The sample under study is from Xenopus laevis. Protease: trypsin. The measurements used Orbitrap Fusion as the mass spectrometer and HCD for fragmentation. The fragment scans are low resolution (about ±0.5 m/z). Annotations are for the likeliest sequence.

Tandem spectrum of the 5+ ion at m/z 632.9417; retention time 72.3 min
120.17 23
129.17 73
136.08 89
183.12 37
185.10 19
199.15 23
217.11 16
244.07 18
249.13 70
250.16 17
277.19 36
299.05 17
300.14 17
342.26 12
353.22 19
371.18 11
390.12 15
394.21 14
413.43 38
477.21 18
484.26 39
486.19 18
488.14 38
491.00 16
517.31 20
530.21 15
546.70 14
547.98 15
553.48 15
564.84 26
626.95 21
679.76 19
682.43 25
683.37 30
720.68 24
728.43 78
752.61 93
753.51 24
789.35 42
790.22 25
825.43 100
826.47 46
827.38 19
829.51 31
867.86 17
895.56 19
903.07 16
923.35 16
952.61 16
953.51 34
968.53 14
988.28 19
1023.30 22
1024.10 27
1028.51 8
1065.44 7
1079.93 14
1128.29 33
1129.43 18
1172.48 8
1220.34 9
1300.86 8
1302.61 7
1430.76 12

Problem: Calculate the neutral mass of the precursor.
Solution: It is 3159.672 Da, since (m/z − 1.00728) × 5 gives that value.

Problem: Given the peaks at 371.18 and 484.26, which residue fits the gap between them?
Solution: The spacing of 113.08 matches leucine or isoleucine (L/I), whose residue mass is 113.08.

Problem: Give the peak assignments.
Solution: 371.18: y3 +PVR; 484.26: y4 +L; 728.43: y6 +ED; 825.43: y7 +P; 413.43: y7++; 953.51: y8 +K; 477.21: y8++; 626.95: y10++ +WL; 895.56: y14++; 1023.30: y17++ +AAL; 1079.93: y18++ +I; 1128.29: y19++ +P; 752.61: y19+++; 277.19: b2 +YL; 390.12: b3 +I; 353.22: y3-H2O; 249.13: a2; 682.43: y17+++ or y11-H2O++; 136.08: imm Y; 826.47: y7 13C

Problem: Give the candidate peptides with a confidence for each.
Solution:
1. YLIATSEQPIAALHRDEWLKPEDLPVR - 0.99

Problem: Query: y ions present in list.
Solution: y3, y4, y6, y7, y8, y10, y14, y17, y18 and y19.

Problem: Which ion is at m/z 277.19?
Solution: m/z 277.19 is b2: the first 2 residues (YL), charge 1+.

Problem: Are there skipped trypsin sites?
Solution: The sequence shows 1: after R15.